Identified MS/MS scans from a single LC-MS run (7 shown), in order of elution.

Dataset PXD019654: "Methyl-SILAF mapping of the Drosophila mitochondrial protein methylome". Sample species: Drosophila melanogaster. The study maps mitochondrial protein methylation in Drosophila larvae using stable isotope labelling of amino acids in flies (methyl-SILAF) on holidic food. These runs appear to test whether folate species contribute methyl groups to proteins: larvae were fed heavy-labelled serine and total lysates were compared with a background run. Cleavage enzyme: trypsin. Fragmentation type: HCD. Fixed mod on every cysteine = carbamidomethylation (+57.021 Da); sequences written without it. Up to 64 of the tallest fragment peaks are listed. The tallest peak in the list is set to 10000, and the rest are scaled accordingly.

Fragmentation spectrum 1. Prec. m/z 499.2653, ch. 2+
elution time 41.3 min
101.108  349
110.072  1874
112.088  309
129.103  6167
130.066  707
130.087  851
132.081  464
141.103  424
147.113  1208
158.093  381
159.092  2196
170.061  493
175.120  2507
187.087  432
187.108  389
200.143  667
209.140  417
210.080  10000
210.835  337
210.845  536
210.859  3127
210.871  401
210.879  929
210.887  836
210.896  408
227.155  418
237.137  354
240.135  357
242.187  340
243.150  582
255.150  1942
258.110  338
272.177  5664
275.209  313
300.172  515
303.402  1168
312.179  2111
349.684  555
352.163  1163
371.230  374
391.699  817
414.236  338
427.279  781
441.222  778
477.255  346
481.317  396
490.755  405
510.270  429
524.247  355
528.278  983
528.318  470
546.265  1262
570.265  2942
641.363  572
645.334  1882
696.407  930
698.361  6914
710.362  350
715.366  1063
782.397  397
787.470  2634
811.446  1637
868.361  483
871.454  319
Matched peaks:
  175.120 y_1 +R
  312.179 y_2 +H
  441.222 y_3 +E
  570.265 y_4 +E
  698.361 y_5 +K
  349.684 y_5++
  811.446 y_6 +I
  300.172 b_2 +WI
  158.093 y_1-NH3
  272.177 a_2
  490.755 p-NH3++
  371.230 internal IKE
  524.247 internal KEEH
  101.108 Imm-K
  110.072 Imm-H
  112.088 Imm-R-NH3
  159.092 Imm-W
Candidates, best first:
#1 WIKEEHR | 0.99
Taxon: Drosophila melanogaster; Residues whose order the peaks leave open: none
Probable co-eluting peptide: DVHVNGAER [z=2] - b_3 352.163, y_5 546.265, y_6 645.334, y_7 782.397

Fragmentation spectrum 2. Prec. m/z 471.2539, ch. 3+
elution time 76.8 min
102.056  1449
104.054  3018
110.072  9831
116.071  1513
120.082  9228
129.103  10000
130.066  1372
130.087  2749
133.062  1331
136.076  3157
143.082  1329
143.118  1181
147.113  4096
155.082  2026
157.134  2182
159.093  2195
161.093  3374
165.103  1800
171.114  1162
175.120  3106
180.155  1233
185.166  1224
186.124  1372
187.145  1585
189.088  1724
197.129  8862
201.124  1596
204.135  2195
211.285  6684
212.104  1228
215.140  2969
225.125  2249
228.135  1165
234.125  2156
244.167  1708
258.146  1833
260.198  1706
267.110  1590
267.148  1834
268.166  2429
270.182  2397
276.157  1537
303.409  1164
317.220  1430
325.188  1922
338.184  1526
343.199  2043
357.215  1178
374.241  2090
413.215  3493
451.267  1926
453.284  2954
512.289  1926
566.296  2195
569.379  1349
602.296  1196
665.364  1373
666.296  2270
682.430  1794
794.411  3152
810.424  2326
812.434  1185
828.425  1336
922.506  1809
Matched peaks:
  175.120 y_1 +R
  338.184 y_2 +Y
  451.267 y_3 +I
  566.296 y_4 +D
  665.364 y_5 +V
  794.411 y_6 +E
  922.506 y_7 +K
  189.088 b_2 +TS
  161.093 a_2
  102.056 Imm-E
  136.076 Imm-Y
Candidates, best first:
#1 TSTSLKEVDIYR | 0.90
Taxon: Drosophila melanogaster; Residues whose order the peaks leave open: T1-S2, T3-L5

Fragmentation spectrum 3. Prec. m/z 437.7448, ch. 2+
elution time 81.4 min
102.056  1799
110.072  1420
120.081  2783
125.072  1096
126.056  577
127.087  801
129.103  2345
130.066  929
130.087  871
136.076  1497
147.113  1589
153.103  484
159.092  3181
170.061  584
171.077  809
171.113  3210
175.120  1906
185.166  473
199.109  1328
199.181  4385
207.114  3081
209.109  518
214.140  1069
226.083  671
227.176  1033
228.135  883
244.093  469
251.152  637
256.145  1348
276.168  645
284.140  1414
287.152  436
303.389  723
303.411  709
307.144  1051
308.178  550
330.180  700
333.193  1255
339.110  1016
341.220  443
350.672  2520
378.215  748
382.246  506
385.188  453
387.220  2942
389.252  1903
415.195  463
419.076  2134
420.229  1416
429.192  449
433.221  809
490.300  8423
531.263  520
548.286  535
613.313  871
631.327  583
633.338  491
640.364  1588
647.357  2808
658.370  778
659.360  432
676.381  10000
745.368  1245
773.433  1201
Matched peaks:
  175.120 y_1 +R
  276.168 y_2 +T
  389.252 y_3 +L
  490.300 y_4 +T
  676.381 y_5 +W
  773.433 y_6 +P
  387.220 y_6++
  199.109 b_2 +TP
  385.188 b_3 +W
  658.370 y_5-H2O
  659.360 y_5-NH3
  330.180 y_5-NH3++
  378.215 y_6-H2O++
  171.113 a_2
  256.145 internal PW-CO
  284.140 internal PW
  159.092 Imm-W
Candidates, best first:
#1 TPWTLTR | 0.99
Residues whose order the peaks leave open: none

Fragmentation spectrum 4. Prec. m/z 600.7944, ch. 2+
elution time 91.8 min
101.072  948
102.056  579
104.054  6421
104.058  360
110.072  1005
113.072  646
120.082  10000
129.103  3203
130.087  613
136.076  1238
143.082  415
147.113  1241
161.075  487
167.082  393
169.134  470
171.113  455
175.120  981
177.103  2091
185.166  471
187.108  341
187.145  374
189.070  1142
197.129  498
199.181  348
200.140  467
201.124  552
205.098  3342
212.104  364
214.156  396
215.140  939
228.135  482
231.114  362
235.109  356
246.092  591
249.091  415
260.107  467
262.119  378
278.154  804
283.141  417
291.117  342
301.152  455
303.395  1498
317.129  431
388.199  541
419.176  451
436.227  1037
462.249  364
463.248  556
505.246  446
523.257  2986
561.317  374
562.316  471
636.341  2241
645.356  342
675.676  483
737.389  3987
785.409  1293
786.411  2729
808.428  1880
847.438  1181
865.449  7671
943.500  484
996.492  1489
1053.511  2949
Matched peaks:
  147.113 y_1 +K
  278.154 y_2 +M
  436.227 y_4 +GT
  523.257 y_5 +S
  636.341 y_6 +L
  737.389 y_7 +T
  808.428 y_8 +A
  865.449 y_9 +G
  996.492 y_10 +M
  1053.511 y_11 +G
  205.098 b_2 +FG
  129.103 y_1-H2O
  130.087 y_1-NH3
  505.246 y_5-H2O
  847.438 y_9-H2O
  177.103 a_2
  161.075 internal GM-CO
  187.145 internal TL-CO
  189.070 internal GM
  197.129 internal TL-H2O
  201.124 internal LS
  215.140 internal TL
  246.092 internal GMG
  260.107 internal MGA
  317.129 internal GMGA
  104.054 Imm-M
  120.082 Imm-F
Candidates, best first:
#1 FGMGATLSGTMK | 0.99
Residues whose order the peaks leave open: G9-T10

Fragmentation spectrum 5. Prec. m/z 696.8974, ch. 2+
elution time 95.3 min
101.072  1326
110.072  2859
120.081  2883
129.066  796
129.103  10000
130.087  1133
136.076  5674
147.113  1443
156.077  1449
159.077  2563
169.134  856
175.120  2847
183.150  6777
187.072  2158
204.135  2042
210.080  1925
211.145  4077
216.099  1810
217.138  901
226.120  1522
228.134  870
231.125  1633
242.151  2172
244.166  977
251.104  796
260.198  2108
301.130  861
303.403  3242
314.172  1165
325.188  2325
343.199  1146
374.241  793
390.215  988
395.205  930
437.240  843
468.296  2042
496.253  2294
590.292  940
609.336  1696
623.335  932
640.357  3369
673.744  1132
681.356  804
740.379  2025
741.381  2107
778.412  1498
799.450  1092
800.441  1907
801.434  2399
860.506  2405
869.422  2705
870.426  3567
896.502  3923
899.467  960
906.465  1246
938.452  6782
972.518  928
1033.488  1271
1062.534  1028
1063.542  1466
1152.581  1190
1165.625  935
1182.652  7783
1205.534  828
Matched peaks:
  260.198 y_2 +KL
  374.241 y_3 +N
  972.518 y_8
  1182.652 y_10 +PL
  640.357 y_11++ +P
  211.145 b_2 +LP
  1165.625 y_10-NH3
  183.150 a_2
  101.072 Imm-Q
Candidates, best first:
#1 LPPLENQVQNKL | 0.90
Taxon: Drosophila melanogaster; Residues whose order the peaks leave open: P3-L4, E5-Q9, K11-L12
Probable co-eluting peptide: KHYLEEVYKPPAQLWGK [z=3] - y_1 147.113, y_2 204.135, y_3 390.215, y_7 799.450, y_8 896.502, b_7 899.467, b_8 1062.534

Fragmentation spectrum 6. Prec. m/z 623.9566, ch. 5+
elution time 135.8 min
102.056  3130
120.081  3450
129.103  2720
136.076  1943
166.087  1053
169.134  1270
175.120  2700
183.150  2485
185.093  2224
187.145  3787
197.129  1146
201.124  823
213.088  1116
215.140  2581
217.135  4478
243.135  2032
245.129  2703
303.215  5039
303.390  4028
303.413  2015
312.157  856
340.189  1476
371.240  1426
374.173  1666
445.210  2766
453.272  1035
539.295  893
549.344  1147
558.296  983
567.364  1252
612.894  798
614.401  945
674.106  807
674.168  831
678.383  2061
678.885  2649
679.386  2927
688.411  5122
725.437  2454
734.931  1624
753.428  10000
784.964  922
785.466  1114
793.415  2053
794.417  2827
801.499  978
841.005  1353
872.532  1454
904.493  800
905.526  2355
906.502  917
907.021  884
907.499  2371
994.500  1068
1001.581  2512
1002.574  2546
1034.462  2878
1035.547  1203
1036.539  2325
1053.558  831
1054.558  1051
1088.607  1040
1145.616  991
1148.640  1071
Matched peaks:
  175.120 y_1 +R
  612.894 y_10++
  734.931 y_12++ +ED
  841.005 y_14++ +LV
  905.526 y_15++ +E
  215.140 b_2 +TI
  371.240 b_3 +R
  567.364 b_5 +PV
  753.428 b_7 +GE
  907.499 b_9 +PG
  197.129 b_2-H2O
  187.145 a_2
  725.437 a_7
  102.056 Imm-E
Candidates, best first:
#1 TIRPVGEPGANTLELVEDLKLEVTPIRR | 0.90
Taxon: Drosophila melanogaster; Residues whose order the peaks leave open: T1-I2, P4-V5, G6-E7, P8-G9, A10-L13, L15-V16, E17-D18, L19-R27

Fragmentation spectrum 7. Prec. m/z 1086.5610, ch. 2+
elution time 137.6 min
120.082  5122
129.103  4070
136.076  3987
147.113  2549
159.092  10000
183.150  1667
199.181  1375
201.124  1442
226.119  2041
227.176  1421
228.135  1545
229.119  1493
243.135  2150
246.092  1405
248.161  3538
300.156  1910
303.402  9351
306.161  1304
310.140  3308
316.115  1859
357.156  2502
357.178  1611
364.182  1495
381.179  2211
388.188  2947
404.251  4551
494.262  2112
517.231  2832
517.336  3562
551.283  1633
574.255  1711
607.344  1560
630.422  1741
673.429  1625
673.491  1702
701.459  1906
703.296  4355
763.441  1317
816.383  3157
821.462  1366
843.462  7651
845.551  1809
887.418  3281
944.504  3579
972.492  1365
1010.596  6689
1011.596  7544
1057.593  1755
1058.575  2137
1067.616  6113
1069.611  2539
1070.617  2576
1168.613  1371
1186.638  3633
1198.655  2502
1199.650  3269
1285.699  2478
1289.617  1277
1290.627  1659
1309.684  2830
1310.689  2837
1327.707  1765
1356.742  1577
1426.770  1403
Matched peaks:
  147.113 y_1 +K
  843.462 y_8
  944.504 y_9 +T
  1057.593 y_10 +L
  1186.638 y_11 +E
  1285.699 y_12 +V
  1356.742 y_13 +A
  388.188 b_3 +[Gln->pyro-Glu]-QYL
  517.231 b_4 +E
  574.255 b_5 +G
  703.296 b_6 +E
  816.383 b_7 +L
  887.418 b_8 +A
  129.103 y_1-H2O
  1168.613 y_11-H2O
  300.156 internal LEG
  316.115 internal EGE
  136.076 Imm-Y
Candidates, best first:
#1 [Gln->pyro-Glu]-QYLEGELAVELTPQGTLAEK | 0.99
Residues whose order the peaks leave open: Q1-L3, P13-E19